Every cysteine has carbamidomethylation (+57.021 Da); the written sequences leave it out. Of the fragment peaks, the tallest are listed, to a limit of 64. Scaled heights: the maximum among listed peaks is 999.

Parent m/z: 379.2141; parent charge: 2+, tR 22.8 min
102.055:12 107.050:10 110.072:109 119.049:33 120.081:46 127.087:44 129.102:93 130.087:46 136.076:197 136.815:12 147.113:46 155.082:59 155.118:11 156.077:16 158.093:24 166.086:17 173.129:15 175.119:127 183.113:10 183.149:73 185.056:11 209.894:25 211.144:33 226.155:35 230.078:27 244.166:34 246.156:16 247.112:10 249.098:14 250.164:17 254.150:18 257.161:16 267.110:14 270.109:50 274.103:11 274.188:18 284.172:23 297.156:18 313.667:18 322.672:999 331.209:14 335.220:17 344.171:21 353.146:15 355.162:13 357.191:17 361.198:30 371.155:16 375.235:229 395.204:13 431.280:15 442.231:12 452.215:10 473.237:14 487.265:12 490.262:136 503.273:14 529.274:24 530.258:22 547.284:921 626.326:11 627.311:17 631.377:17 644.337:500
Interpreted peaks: y_1 175.119 | y_2 274.188 | y_3 375.235 | y_4 490.262 | y_5 547.284 | y_6 644.337 | y_6++ 322.672 | b_2 211.144 | y_1-NH3 158.093 | y_2-NH3 257.161 | y_4-NH3 473.237 | y_5-H2O 529.274 | y_5-NH3 530.258 | y_6-H2O 626.326 | y_6-NH3 627.311 | y_6-H2O++ 313.667 | a_2 183.149 | int(PG-CO) 127.087 | int(PG) 155.082 | int(PGD) 270.109 | int(GDT) 274.103 | int(PGDT) 371.155
Candidate: LPGDTVR
Est. probability: 0.99
Modified residues: none
Molecular formula: C32H56N10O11
Error: +0.8 ppm
Matched intensity: 74%
Cleavages seen: 6 of 6
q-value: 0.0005
Protein match: Lon protease (lon, Q180E4)
Neutral mass: 756.414 Da

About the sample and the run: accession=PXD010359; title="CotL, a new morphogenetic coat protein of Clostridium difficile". The sample was taken from Clostridioides difficile 630. Sample conditions: strain: 630; material: spores; extract: total spore proteins, urea 8 M. The peptides result from digestion with trypsin. The fragmentation method was HCD, and the measurements were made on Q Exactive HF.